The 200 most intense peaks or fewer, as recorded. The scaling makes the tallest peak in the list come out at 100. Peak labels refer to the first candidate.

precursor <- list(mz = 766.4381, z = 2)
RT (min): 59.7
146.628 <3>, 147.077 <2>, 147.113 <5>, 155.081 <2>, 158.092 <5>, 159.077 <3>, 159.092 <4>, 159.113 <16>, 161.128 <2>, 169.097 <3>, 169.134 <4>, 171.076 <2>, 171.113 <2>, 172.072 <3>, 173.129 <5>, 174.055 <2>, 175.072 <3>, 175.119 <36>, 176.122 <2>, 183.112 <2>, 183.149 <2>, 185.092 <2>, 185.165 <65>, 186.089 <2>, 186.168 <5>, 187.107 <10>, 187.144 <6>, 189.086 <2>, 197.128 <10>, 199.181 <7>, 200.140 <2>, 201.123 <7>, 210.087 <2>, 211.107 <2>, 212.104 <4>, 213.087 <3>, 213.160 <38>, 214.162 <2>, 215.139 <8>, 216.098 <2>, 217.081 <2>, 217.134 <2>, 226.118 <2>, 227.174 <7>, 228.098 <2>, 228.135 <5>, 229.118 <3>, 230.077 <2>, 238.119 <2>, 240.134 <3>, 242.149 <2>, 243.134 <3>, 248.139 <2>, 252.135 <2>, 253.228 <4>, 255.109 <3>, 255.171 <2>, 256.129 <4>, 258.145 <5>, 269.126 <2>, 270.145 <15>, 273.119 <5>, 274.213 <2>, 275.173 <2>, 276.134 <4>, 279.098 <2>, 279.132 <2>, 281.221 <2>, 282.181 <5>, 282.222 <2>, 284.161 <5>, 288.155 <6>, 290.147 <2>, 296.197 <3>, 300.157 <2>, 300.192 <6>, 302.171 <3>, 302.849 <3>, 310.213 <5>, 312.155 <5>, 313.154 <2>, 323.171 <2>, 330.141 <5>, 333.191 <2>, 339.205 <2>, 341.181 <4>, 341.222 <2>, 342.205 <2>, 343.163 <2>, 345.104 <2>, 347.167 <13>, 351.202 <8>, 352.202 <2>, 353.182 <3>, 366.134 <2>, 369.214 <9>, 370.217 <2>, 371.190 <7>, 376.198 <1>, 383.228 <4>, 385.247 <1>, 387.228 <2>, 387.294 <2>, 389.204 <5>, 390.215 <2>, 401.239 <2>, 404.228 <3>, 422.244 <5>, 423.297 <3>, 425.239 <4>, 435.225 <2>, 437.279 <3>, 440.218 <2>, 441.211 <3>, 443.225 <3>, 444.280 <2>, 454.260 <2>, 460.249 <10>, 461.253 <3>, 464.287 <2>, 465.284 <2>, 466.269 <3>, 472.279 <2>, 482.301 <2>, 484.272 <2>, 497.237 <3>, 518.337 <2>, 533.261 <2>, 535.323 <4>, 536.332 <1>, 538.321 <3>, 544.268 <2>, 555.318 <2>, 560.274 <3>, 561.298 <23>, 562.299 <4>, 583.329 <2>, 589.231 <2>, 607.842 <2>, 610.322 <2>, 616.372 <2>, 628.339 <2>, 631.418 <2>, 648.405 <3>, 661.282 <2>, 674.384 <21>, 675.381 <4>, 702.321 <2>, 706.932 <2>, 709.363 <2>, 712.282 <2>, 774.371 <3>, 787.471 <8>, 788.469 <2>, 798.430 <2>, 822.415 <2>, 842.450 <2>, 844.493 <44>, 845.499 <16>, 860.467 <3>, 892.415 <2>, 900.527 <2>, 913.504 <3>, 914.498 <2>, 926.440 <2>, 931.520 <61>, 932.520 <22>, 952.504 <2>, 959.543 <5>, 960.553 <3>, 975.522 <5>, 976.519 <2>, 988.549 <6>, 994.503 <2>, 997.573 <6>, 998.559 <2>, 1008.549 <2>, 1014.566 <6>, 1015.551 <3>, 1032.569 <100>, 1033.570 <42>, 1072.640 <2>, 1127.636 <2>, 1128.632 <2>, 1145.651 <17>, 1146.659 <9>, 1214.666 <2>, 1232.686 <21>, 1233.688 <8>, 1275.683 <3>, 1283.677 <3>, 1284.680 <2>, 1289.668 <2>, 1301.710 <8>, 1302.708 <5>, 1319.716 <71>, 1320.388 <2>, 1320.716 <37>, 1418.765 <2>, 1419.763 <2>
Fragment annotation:
| m/z | ion |
|---|---|
| 147.077 | SS-CO internal |
| 158.092 | y1-NH3 |
| 159.113 | VS-CO internal |
| 169.097 | VS-H2O internal |
| 171.076 | TS-H2O internal |
| 171.113 | GL internal |
| 173.129 | SL-CO internal |
| 175.072 | SS internal |
| 175.119 | y1 |
| 176.122 | y1 iso1 |
| 183.112 | SL-H2O internal |
| 185.165 | a2 |
| 186.168 | a2 iso1 |
| 187.107 | VS internal |
| 187.144 | LT-CO internal |
| 189.086 | TS internal |
| 197.128 | LT-H2O internal |
| 199.181 | LL-CO internal |
| 201.123 | SL internal |
| 213.160 | b2 |
| 214.162 | b2 iso1 |
| 215.139 | LT internal |
| 227.174 | LL internal |
| 240.134 | SGL-H2O internal |
| 258.145 | SGL internal |
| 270.145 | SSL-H2O internal |
| 273.119 | y2-NH3 |
| 282.181 | b3-H2O |
| 284.161 | SLT-H2O internal |
| 288.155 | SSL internal |
| 290.147 | y2 |
| 300.192 | b3 |
| 302.171 | SLT internal |
| 330.141 | y3-NH3 |
| 347.167 | y3 |
| 369.214 | b4-H2O |
| 370.217 | b4-H2O iso1 |
| 385.247 | GLLT internal |
| 387.228 | b4 |
| 389.204 | SSLT internal |
| 443.225 | y4-NH3 |
| 460.249 | y4 |
| 461.253 | y4 iso1 |
| 466.269 | y9^2+ |
| 482.301 | b5-H2O |
| 544.268 | y5-NH3 |
| 561.298 | y5 |
| 562.299 | y5 iso1 |
| 607.842 | y12-H2O^2+ |
| 674.384 | y6 |
| 675.381 | y6 iso1 |
| 787.471 | y7 |
| 788.469 | y7 iso1 |
| 844.493 | y8 |
| 845.499 | y8 iso1 |
| 913.504 | y9-H2O |
| 931.520 | y9 |
| 932.520 | y9 iso1 |
| 1014.566 | y10-H2O |
| 1015.551 | y10-NH3 |
| 1032.569 | y10 |
| 1033.570 | y10 iso1 |
| 1127.636 | y11-H2O |
| 1128.632 | y11-H2O iso1 |
| 1145.651 | y11 |
| 1146.659 | y11 iso1 |
| 1214.666 | y12-H2O |
| 1232.686 | y12 |
| 1233.688 | y12 iso1 |
| 1301.710 | y13-H2O |
| 1302.708 | y13-H2O iso1 |
| 1319.716 | y13 |
| 1320.716 | y13 iso1 |
ID: LVSSLTSGLLTIGDR (confidence 99%)
Mods: none; Calculated monoisotopic mass: 1530.8617 Da; Explained intensity: 73%; Cleavages seen: 13 of 14; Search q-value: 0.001; Precursor neutral mass: 1530.862 Da; Termini: one end was not made by the enzyme

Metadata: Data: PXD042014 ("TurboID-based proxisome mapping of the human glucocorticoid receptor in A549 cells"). The sample was taken from Homo sapiens. The sample: strain: A549; material: cells; extract: streptavidin pull-down of biotinylated proteins. Proteolytic enzyme: trypsin. How were the spectra acquired? On Q Exactive HF, using HCD.